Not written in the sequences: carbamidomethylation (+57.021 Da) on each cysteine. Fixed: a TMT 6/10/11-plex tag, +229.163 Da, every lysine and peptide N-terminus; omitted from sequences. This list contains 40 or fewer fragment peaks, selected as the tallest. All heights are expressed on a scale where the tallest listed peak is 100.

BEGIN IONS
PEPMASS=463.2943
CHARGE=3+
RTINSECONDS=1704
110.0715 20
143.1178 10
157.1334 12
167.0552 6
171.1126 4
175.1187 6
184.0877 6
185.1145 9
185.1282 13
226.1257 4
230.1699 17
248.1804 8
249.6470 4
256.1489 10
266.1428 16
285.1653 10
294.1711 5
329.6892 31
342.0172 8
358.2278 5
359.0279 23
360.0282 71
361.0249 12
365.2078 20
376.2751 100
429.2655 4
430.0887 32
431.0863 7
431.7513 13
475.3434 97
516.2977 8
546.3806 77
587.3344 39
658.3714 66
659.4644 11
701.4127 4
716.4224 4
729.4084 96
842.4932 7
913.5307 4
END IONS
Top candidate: QASAAALAVK, secure, 99%
Modifications: only the fixed ones
Monoisotopic mass: 1386.8600 Da
Error: +0.7 ppm
Cleavages seen: 9 of 9
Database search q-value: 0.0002
Measured neutral mass: 1386.861 Da
Marked peaks:
- int AV-CO, 143.12
- int AL-CO, 157.13
- int AV, 171.11
- int AL, 185.13
- whole tag, 230.17
- b1, 358.23
- y1, 376.28
- b2, 429.27
- y2, 475.34
- b3, 516.30
- y3, 546.38
- b4, 587.33
- b5, 658.37
- y4, 659.46
- a6, 701.41
- b6, 729.41
- b7, 842.49
- b8, 913.53

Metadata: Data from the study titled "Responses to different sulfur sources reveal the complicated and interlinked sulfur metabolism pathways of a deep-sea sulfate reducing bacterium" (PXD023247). Material from Oceanidesulfovibrio marinus was analysed. Digested with trypsin. Instrument: Q Exactive Plus, HCD.